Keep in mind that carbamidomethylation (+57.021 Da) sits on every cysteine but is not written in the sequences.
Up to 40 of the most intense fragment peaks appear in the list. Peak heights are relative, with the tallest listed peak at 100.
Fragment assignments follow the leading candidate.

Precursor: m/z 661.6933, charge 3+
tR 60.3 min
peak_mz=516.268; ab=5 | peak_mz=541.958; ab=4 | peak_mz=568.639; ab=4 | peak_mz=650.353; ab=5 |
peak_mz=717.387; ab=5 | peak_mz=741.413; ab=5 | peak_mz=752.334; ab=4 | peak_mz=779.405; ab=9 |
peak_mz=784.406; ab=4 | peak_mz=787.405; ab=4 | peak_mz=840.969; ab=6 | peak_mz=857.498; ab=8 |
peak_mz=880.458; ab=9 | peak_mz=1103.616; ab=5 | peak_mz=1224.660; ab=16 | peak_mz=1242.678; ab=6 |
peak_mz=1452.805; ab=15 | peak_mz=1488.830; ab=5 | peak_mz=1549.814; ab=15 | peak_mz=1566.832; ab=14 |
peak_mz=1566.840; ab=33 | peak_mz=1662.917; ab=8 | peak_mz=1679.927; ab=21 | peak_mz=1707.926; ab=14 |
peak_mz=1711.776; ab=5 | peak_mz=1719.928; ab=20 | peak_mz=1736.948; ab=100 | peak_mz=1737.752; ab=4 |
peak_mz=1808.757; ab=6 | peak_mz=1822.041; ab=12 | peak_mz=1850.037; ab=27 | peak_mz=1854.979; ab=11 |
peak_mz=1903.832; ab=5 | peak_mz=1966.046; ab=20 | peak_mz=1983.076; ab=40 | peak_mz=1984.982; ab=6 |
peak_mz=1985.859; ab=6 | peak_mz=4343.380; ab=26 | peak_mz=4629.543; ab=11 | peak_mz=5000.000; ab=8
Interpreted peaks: 741.413 (y7); 1103.616 (y10); 1707.926 (y15); 1854.979 (y16); 779.405 (b6); 880.458 (b7); 1242.678 (b10); 1452.805 (b12); 1566.840 (b13); 1679.927 (b14); 1736.948 (b15); 1850.037 (b16); 1224.660 (b10-H2O); 1549.814 (b13-NH3); 1662.917 (b14-NH3); 1719.928 (b15-NH3); 1822.041 (a16); 1983.076 (parent)
Proposed peptide: KFFLNETPKHPLNLGLD
Probability correct: 99%
Other candidates: n/a
Mods: none
Precursor error: -2.3 ppm
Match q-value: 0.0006
Stretches of unproven order: F3-E6, P8-H10, P11-L12

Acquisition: Taxon: Adineta vaga. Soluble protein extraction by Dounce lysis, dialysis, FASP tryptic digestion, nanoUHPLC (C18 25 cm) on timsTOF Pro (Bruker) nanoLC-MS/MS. The sample: material: whole animal soluble protein extract. For digestion, trypsin was used. The mass spectrometer was timsTOF Pro.